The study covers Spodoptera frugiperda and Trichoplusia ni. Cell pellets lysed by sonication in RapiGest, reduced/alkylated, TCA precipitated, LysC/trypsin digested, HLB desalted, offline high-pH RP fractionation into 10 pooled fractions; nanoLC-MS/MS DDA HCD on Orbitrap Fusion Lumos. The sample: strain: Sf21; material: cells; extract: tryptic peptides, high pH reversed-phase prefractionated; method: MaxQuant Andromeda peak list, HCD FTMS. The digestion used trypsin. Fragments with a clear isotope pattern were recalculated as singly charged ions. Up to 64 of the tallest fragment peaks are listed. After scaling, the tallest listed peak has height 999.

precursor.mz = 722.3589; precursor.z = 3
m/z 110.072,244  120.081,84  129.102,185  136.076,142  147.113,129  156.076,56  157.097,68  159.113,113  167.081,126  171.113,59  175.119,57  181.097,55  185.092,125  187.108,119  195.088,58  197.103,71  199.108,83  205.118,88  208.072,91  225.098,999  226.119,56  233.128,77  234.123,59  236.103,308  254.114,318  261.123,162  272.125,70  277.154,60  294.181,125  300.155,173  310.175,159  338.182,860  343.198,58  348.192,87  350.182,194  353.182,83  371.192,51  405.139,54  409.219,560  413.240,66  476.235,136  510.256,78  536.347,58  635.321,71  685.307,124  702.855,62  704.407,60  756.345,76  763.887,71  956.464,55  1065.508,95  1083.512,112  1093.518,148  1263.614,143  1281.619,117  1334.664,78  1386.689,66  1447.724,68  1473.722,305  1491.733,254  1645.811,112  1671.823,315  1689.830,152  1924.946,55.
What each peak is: 110.07 is imm(H), 157.10 is int(PS-CO), 167.08 is int(PS-H2O), 171.11 is int(PT-CO), 181.10 is int(PT-H2O), 185.09 is int(PS), 187.11 is y2-H2O, 197.10 is a2, 199.11 is int(PT), 205.12 is y2, 225.10 is b2, 254.11 is int(PSS-H2O), 272.13 is int(PSS), 338.18 is b3, 371.19 is int(PSSV), 409.22 is b4, 476.24 is y5, 685.31 is int(PEPSHH), 702.86 is b13^2+, 956.46 is b9, 1093.52 is b10, 1386.69 is b13-H2O, 1473.72 is b14-H2O, 1491.73 is b14, 1671.82 is b16-H2O, 1689.83 is b16
Best hit: SHIAPEPSHHPTLSPTPSSVS
Certainty: secure, 99%
Also possible: n/a
Modified residues: none
Bond coverage: 9 of 20
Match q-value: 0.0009
From protein: Hepatocyte growth factor-regulated tyrosine kinase substrate (LOC118264612, A0A9R0F6H8)
Location: 283-303